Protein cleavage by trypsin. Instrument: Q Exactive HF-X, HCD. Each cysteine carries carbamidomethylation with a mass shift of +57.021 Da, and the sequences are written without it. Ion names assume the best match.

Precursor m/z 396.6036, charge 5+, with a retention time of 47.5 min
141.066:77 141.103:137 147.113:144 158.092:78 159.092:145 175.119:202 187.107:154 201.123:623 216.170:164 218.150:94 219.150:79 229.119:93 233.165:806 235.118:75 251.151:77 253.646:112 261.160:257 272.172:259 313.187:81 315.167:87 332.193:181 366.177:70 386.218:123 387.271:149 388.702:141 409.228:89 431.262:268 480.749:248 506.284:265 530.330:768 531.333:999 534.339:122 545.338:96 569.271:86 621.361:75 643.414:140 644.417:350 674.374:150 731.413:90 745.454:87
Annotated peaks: 506.284: y4, 272.172: y2, 175.119: y1, 674.374: y6, 386.218: y7++, 253.646: y4++, 409.228: y3, 158.092: y1-NH3
Top hit: ADIHIGTFHESPPAPHPR (90%)
PTMs: none
Molecular formula: C89H131N27O25
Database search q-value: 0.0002